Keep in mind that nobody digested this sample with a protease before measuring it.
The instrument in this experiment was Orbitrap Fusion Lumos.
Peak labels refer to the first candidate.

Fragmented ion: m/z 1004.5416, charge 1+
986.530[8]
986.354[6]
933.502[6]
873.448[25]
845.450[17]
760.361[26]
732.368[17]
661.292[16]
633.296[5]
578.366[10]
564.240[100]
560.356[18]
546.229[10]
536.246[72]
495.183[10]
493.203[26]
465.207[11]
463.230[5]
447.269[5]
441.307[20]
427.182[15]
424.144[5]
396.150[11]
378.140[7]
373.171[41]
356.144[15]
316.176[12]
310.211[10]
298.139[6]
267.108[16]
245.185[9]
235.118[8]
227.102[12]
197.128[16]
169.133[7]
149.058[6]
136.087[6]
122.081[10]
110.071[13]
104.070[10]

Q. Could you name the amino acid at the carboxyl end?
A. Leucine or isoleucine, i.e. L/I.

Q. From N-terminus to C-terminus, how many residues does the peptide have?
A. Number of residues: 9.

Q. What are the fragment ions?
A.
245.185 y2 +LL
441.307 y4 +PV
578.366 y5 +H
933.502 y8 +PEE
298.139 b3 +APE
427.182 b4 +E
564.240 b5 +H
661.292 b6 +P
760.361 b7 +V
873.448 b8 +L
546.229 b5-H2O
536.246 a5
633.296 a6
732.368 a7
845.450 a8
986.530 p-H2O
169.133 int. PV-CO
197.128 int. PV
227.102 int. PE
235.118 int. HP
267.108 int. EH
310.211 int. PVL
356.144 int. PEE
378.140 int. EEH-H2O
396.150 int. EEH
447.269 int. HPVL
463.230 int. EHPV
493.203 int. PEEH
110.071 H immonium

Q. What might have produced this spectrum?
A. APEEHPVLL
Assignment confidence: 99%

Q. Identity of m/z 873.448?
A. It is b8 at m/z 873.448: the first 8 residues (APEEHPVL), charge 1+.

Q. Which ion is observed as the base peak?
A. The peak at m/z 564.240 is assigned to b5, which represents the first 5 residues (APEEH), charge 1+.

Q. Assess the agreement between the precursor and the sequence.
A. The computed m/z is 1004.5411; the error is therefore +0.5 ppm.

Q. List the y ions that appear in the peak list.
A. y2, y4, y5 and y8.